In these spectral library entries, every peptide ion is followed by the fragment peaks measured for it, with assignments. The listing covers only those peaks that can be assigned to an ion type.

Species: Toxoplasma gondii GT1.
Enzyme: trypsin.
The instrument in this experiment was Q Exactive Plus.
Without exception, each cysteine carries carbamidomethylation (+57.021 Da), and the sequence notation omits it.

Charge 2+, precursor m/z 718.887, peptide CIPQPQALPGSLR
- 101.071;9% [imm Q]
- 158.092;17% [y1-NH3]
- 175.119;30% [y1]
- 198.124;7% [internal PQ-CO]
- 201.124;6% [internal SL]
- 226.118;68% [internal PQ]
- 246.127;71% [a2]
- 274.121;9% [b2]
- 469.774;45% [y9^2+]
- 524.797;6% [y10-H2O^2+]
- 529.307;26% [y5]
- 573.816;5% [y11-NH3^2+]
- 582.324;8% [y11^2+]
- 642.383;5% [y6]
- 713.426;7% [y7]
- 938.540;100% [y9]
- 1163.657;59% [y11]
How sure: confident

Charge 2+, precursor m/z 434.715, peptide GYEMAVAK
- 72.081;21% [imm V]
- 84.045;7% [imm E-H2O]
- 84.081;8% [imm K-NH3]
- 102.055;9% [imm E]
- 104.053;4% [imm M]
- 129.102;13% [y1-H2O]
- 130.086;3% [y1-NH3]
- 136.075;65% [imm Y]
- 143.118;3% [internal AV-CO]
- 147.112;12% [y1]
- 171.113;1% [internal AV]
- 193.097;100% [a2]
- 200.140;3% [y2-H2O]
- 203.085;1% [internal MA]
- 218.149;18% [y2]
- 221.091;14% [b2]
- 233.094;3% [internal EM-CO]
- 243.080;1% [internal EM-H2O]
- 261.089;4% [internal EM]
- 302.154;4% [internal MAV]
- 317.218;6% [y3]
- 332.127;13% [b3-H2O]
- 350.135;3% [b3]
- 388.254;8% [y4]
- 431.198;1% [internal EMAV]
- 519.296;15% [y5]
- 630.324;5% [y6-H2O]
- 648.335;20% [y6]
How sure: confident

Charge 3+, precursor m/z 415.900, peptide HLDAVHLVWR
- 110.071;100% [imm H]
- 158.093;2% [y1-NH3]
- 159.091;3% [imm W]
- 175.119;21% [y1]
- 223.154;10% [a2]
- 251.149;11% [b2]
- 337.173;6% [b6^2+]
- 344.171;6% [y2-NH3]
- 355.707;10% [y5^2+]
- 361.196;6% [y2]
- 423.195;2% [internal DAVH]
- 437.212;11% [b4]
- 460.265;15% [y3]
- 536.281;19% [b5]
- 573.347;24% [y4]
- 710.407;3% [y5]
How sure: confident